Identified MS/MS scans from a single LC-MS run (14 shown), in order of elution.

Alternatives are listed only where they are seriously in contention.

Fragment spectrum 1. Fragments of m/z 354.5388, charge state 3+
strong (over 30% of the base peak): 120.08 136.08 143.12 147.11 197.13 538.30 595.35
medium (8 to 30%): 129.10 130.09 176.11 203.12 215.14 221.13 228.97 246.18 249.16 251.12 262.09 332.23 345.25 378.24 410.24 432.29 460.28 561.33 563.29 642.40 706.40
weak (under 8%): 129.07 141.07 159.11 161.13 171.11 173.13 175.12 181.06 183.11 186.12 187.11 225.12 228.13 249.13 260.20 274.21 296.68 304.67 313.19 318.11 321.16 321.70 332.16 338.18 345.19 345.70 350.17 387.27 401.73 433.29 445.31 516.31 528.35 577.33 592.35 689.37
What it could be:
- ELLNM(ox)IGKK [0.99]
Fragment ions: y1-H2O = 129.10 | y1-NH3 = 130.09 | y1 = 147.11 | a2 = 215.14 | b2-H2O = 225.12 | y5^2 = 296.68 | y3 = 332.23 | y7-CH4SO^2 = 378.24 | y7-NH3^2 = 401.73 | y7^2 = 410.24 | y4 = 445.31 | y5-CH4SO = 528.35 | y5 = 592.35 | y6-CH4SO = 642.40 | y6-NH3 = 689.37 | y6 = 706.40

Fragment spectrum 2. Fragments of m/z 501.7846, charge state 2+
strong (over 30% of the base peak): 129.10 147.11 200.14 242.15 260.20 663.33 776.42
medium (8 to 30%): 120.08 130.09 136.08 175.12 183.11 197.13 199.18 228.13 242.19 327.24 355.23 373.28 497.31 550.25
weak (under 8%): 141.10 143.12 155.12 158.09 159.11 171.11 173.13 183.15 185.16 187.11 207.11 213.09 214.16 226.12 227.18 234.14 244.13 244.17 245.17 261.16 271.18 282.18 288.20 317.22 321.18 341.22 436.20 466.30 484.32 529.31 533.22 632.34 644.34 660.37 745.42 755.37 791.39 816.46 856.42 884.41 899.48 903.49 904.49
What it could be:
- VSGVYPGPVK [0.90]
Fragment ions: y1-H2O = 129.10 | y1-NH3 = 130.09 | Imm-Y = 136.08 | y1 = 147.11 | a2 = 159.11 | b2 = 187.11 | b3-H2O = 226.12 | b3 = 244.13 | y5 = 497.31 | y6 = 660.37 | y8 = 816.46 | y9 = 903.49

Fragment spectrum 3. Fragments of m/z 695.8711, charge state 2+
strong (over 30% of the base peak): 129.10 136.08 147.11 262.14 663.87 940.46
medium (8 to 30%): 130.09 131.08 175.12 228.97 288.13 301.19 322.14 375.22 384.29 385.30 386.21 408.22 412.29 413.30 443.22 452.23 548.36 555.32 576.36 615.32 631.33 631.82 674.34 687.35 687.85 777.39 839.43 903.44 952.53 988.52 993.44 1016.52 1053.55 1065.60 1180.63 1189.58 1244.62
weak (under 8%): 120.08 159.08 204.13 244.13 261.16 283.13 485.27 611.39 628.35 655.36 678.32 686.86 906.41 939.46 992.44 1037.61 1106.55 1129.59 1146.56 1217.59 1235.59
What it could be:
- RIVADM(ox)NSLLDK [0.90]
Fragment ions: y1-H2O = 129.10 | y1-NH3 = 130.09 | y1 = 147.11 | y2-H2O = 244.13 | y2 = 262.14 | y3 = 375.22 | b8-H2O^2 = 443.22 | b8^2 = 452.23 | b5 = 555.32 | parent-CH4SO^2 = 663.87 | parent-H2O^2 = 686.86 | parent-NH3^2 = 687.35 | b8-CH4SO = 839.43 | b8 = 903.44 | b9-CH4SO = 952.53 | a9 = 988.52 | b9 = 1016.52 | b10-CH4SO = 1065.60 | b10 = 1129.59 | b11-CH4SO = 1180.63 | b11 = 1244.62

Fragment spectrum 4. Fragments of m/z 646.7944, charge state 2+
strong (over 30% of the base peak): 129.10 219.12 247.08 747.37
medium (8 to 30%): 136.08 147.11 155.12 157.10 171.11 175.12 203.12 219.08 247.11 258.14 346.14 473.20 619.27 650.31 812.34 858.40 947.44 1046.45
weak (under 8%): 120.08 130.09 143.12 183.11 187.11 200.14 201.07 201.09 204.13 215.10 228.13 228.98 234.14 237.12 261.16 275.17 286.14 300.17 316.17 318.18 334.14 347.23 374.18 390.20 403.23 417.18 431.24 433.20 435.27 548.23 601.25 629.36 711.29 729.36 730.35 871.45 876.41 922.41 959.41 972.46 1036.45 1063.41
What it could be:
- MDVAEPPYDQK [0.99]
Fragment ions: y1-H2O = 129.10 | y1-NH3 = 130.09 | Imm-Y = 136.08 | int VA-CO = 143.12 | y1 = 147.11 | int VA = 171.11 | int DV-CO = 187.11 | int AE = 201.09 | int DV = 215.10 | a2 = 219.08 | b2 = 247.08 | y2-NH3 = 258.14 | y2 = 275.17 | b3 = 346.14 | y6^2 = 374.18 | y3 = 390.20 | b4 = 417.18 | int PPYD = 473.20 | y5 = 650.31 | y6-H2O = 729.36 | y6-NH3 = 730.35 | y6 = 747.37 | y7-H2O = 858.40 | y7 = 876.41 | y8 = 947.44
Probably mixed in: M(ox)VSFTYDDNGK (2+), giving y2 = 204.13 | b2 = 247.11 | b3 = 334.14 | y4 = 433.20 | y5 = 548.23 | y6 = 711.29 | y7 = 812.34 | y8 = 959.41

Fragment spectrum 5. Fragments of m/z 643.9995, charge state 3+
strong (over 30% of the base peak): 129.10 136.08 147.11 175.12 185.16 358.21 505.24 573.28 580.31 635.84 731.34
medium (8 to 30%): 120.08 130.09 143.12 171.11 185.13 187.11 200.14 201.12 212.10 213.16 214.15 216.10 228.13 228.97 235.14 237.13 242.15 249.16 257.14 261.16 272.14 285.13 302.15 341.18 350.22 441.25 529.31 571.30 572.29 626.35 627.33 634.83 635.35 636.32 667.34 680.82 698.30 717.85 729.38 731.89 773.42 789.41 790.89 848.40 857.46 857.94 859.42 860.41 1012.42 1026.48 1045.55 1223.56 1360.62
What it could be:
- IVHFFEHYKELEPNK [0.99]
Fragment ions: Imm-F = 120.08 | y1-H2O = 129.10 | y1-NH3 = 130.09 | Imm-Y = 136.08 | y1 = 147.11 | a2 = 185.16 | b2 = 213.16 | y2 = 261.16 | y3-NH3 = 341.18 | b3 = 350.22 | y3 = 358.21 | y13^3 = 573.28 | b5-H2O = 626.35 | y6 = 729.38 | y12^2 = 790.89 | y13^2 = 859.42

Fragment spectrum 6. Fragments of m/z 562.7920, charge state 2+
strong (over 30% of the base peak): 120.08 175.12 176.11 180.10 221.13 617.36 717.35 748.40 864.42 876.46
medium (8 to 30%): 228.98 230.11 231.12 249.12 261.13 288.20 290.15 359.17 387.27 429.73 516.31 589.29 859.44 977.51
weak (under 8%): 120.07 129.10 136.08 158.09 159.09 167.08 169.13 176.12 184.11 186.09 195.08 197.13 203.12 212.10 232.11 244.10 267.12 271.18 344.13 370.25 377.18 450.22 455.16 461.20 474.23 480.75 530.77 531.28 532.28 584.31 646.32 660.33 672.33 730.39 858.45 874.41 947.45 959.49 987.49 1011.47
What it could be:
- FTQMTEVLR [0.99]
Fragment ions: Imm-F = 120.08 | y1-NH3 = 158.09 | y1 = 175.12 | y1 M+1 = 176.12 | int TQ-H2O = 212.10 | a2 = 221.13 | int TQ = 230.11 | b2-H2O = 231.12 | b2 = 249.12 | y2-NH3 = 271.18 | y2 = 288.20 | b3-H2O = 359.17 | y3-NH3 = 370.25 | b3 = 377.18 | y3 = 387.27 | y7-H2O^2 = 429.73 | int MTEV = 461.20 | y8-NH3^2 = 480.75 | y4 = 516.31 | y5 = 617.36 | y6-H2O = 730.39 | y6 = 748.40 | y7-H2O = 858.45 | y7-NH3 = 859.44 | y7 = 876.46 | y8 = 977.51

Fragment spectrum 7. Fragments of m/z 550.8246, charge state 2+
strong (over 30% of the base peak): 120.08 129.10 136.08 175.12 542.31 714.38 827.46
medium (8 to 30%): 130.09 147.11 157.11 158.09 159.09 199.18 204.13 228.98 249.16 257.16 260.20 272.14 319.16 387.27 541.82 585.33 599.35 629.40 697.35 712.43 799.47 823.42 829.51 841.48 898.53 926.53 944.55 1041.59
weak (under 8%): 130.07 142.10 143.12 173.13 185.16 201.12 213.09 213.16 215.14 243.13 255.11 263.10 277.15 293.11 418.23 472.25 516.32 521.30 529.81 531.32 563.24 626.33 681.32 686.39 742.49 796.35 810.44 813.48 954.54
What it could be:
- RDSLLELVR [0.99]
Fragment ions: y1-H2O = 157.11 | y1-NH3 = 158.09 | int SL-CO = 173.13 | y1 = 175.12 | int LV-CO = 185.16 | int SL = 201.12 | int LV = 213.16 | int LE-CO = 215.14 | int LE = 243.13 | b2-NH3 = 255.11 | y2-NH3 = 257.16 | b2 = 272.14 | y3 = 387.27 | b4 = 472.25 | y4 = 516.32 | parent-H2O^2 = 541.82 | parent-NH3^2 = 542.31 | b5 = 585.33 | y5 = 629.40 | a6 = 686.39 | b6-NH3 = 697.35 | b6 = 714.38 | y6 = 742.49 | a7 = 799.47 | b7-NH3 = 810.44 | b7 = 827.46 | y7 = 829.51 | a8 = 898.53 | b8 = 926.53
Probably mixed in: LYYEIVDGK (2+), giving y1 = 147.11 | y2 = 204.13 | b2 = 277.15 | y3 = 319.16 | y4 = 418.23 | y5 = 531.32 | y7 = 823.42

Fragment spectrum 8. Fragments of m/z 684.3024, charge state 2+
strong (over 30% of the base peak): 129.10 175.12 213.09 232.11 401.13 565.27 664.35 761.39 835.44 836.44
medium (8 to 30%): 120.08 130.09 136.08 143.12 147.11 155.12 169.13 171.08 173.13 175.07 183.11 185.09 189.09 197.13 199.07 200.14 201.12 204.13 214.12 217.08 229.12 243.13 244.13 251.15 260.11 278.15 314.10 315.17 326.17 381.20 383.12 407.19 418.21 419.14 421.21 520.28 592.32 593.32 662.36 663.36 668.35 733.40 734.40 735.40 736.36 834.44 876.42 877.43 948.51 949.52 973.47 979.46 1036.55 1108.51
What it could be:
- C(cam)VEWTEDMIGK [0.90]
Fragment ions: y1-H2O = 129.10 | y1-NH3 = 130.09 | y1 = 147.11 | y2 = 204.13 | a2 = 232.11 | b2 = 260.11 | y8 = 979.46 | y9 = 1108.51

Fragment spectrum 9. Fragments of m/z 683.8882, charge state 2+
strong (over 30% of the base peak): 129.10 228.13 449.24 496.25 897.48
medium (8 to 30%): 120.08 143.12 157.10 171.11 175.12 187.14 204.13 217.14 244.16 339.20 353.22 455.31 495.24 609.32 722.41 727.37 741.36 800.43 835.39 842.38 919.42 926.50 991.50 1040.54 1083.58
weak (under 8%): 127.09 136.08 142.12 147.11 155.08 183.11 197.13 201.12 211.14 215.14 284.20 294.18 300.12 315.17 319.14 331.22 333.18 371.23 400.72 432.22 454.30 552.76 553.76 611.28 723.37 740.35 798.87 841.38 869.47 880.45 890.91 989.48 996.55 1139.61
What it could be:
- GILSVPPVINSDR [0.99]
Fragment ions: a2 = 143.12 | b2 = 171.11 | y1 = 175.12 | b3 = 284.20 | int VPP = 294.18 | int INS = 315.17 | b4-H2O = 353.22 | b4 = 371.23 | y7^2 = 400.72 | y8^2 = 449.24 | y7 = 800.43 | y8-NH3 = 880.45 | y8 = 897.48 | y9 = 996.55 | y10 = 1083.58
Probably mixed in: GVAVNGFILYEGK (2+), giving y1 = 147.11 | b2 = 157.10 | y2 = 204.13 | b3 = 228.13 | y3 = 333.18 | y5 = 609.32 | y6 = 722.41 | y7 = 869.47 | y8 = 926.50 | y9 = 1040.54 | y10 = 1139.61

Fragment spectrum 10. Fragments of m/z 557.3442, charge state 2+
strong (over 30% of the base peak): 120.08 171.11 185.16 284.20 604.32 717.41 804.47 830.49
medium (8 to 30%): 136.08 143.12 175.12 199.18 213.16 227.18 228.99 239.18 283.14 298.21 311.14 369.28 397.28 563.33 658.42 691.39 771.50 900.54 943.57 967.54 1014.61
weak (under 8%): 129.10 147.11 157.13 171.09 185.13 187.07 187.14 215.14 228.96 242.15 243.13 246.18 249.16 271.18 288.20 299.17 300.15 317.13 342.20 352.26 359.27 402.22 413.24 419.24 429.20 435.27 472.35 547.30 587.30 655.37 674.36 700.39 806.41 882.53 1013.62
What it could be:
- VALLIGQMLR [0.99]
Fragment ions: a2 = 143.12 | b2 = 171.11 | y1 = 175.12 | int LL-CO = 199.18 | int LL = 227.18 | y2-NH3 = 271.18 | b3 = 284.20 | y2 = 288.20 | int ALL = 298.21 | int IGQ = 299.17 | int GQM = 317.13 | a4 = 369.28 | b4 = 397.28 | y3-NH3 = 402.22 | y3 = 419.24 | y4 = 547.30 | y5-NH3 = 587.30 | y5 = 604.32 | y6-NH3 = 700.39 | y6 = 717.41 | y7 = 830.49 | y8 = 943.57 | y9 = 1014.61

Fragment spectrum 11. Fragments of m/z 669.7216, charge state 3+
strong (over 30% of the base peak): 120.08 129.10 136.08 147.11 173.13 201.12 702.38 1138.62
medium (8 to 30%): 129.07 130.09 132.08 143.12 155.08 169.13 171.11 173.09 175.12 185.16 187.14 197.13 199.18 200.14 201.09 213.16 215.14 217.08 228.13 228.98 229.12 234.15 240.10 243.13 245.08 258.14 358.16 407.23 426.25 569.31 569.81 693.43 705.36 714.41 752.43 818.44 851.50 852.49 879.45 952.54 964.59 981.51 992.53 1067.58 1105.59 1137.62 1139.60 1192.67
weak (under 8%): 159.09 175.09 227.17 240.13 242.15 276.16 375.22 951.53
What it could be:
- KAPEIVNVLVEIPSGSNIK [0.90]
Fragment ions: y1-H2O = 129.10 | y1-NH3 = 130.09 | y1 = 147.11 | b2 = 200.14 | b8^2 = 426.25 | y7 = 702.38 | b7 = 752.43 | b8 = 851.50 | b9 = 964.59

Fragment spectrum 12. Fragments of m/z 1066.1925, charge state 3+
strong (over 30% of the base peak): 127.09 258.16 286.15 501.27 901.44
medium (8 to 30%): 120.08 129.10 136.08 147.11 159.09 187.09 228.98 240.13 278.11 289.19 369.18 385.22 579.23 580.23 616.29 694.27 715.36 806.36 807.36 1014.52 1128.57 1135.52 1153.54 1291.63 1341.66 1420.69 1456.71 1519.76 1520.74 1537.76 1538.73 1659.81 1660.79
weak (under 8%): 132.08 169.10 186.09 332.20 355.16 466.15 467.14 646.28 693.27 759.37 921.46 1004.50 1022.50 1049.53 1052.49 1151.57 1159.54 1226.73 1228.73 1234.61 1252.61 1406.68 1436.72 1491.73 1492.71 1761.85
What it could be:
- VWVMGGTINGHGNITPAAEYNIWVDPDAAK [0.99]
Fragment ions: y1-H2O = 129.10 | Imm-Y = 136.08 | y1 = 147.11 | Imm-W = 159.09 | int PA = 169.10 | int PAA = 240.13 | a2 = 258.16 | int YN = 278.11 | b2 = 286.15 | y3 = 289.19 | int PDAA = 355.16 | int PAAE = 369.18 | b3 = 385.22 | y5 = 501.27 | y6 = 616.29 | int PAAEYN = 646.28 | y7 = 715.36 | y8 = 901.44 | y9 = 1014.52 | y10 = 1128.57 | y11 = 1291.63 | y27^2 = 1406.68 | y13 = 1491.73 | b15-H2O = 1519.76 | b15-NH3 = 1520.74 | b15 = 1537.76 | y15 = 1659.81

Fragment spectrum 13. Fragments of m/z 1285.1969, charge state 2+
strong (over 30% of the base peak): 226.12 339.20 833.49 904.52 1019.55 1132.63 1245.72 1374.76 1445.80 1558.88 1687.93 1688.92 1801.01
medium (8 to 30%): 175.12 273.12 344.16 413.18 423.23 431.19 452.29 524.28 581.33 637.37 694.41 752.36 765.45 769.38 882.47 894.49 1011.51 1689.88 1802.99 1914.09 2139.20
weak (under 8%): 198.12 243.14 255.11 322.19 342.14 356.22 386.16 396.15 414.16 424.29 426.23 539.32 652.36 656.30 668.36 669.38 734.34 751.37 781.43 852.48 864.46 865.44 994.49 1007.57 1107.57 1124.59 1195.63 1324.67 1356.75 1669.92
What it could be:
- ASNASPQLLELAELLDAPVITTFR [0.99]
Fragment ions: y1 = 175.12 | int PQ-CO = 198.12 | int PQ = 226.12 | b3-H2O = 255.11 | b3 = 273.12 | y2 = 322.19 | int PQL = 339.20 | b4 = 344.16 | b5-H2O = 413.18 | b5-NH3 = 414.16 | y3 = 423.23 | int SPQL = 426.23 | b5 = 431.19 | int PQLL = 452.29 | y4 = 524.28 | int PQLLE = 581.33 | y5 = 637.37 | b7 = 656.30 | int PQLLEL = 694.41 | b8-H2O = 751.37 | b8-NH3 = 752.36 | b8 = 769.38 | y7 = 833.49 | b9-H2O = 864.46 | b9-NH3 = 865.44 | b9 = 882.47 | y8 = 904.52 | b10-NH3 = 994.49 | b10 = 1011.51 | y9 = 1019.55 | b11-NH3 = 1107.57 | b11 = 1124.59 | y10 = 1132.63 | b12 = 1195.63 | y11 = 1245.72 | b13 = 1324.67 | y12-H2O = 1356.75 | y12 = 1374.76 | y13 = 1445.80 | y14 = 1558.88 | y15-H2O = 1669.92 | y15 = 1687.93 | y16 = 1801.01 | y17 = 1914.09 | y19 = 2139.20

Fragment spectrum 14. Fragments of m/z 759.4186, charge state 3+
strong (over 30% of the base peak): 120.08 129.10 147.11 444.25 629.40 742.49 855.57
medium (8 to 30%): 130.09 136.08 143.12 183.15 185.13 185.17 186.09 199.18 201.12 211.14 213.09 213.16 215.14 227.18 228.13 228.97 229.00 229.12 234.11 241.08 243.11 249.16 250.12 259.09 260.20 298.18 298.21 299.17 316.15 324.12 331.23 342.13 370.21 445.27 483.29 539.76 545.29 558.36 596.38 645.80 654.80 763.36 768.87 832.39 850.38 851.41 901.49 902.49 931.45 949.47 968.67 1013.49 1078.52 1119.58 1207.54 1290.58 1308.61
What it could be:
- NYKEDLSVEETILLALNALK [0.99]
Fragment ions: y1-H2O = 129.10 | y1-NH3 = 130.09 | Imm-Y = 136.08 | y1 = 147.11 | int LA = 185.13 | int NA = 186.09 | int IL-CO = 199.18 | int LS = 201.12 | int TI = 215.14 | int IL = 227.18 | int LN = 228.13 | int DL = 229.12 | int EE-H2O = 241.08 | a2 = 250.12 | int EE = 259.09 | y2 = 260.20 | int LLA = 298.21 | int ALN = 299.17 | int DLS = 316.15 | y3 = 331.23 | int ALNA = 370.21 | y4 = 445.27 | b9^2 = 539.76 | y5 = 558.36 | y6 = 629.40 | b11-H2O^2 = 645.80 | b11^2 = 654.80 | y7 = 742.49 | b6 = 763.36 | b7-H2O = 832.39 | b7 = 850.38 | y8 = 855.57 | b8-H2O = 931.45 | b8 = 949.47 | y9 = 968.67 | b9 = 1078.52 | b10 = 1207.54 | b11-H2O = 1290.58 | b11 = 1308.61

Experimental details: Conditions of this sample: organism: Metallosphaera javensis and Candidatus Micrarchaeota ARM-1; material: whole cells; treatment: co-culture with symbiont ARM-1. enzyme=trypsin. The measurements used Orbitrap Exploris 480 as the mass spectrometer and HCD for fragmentation.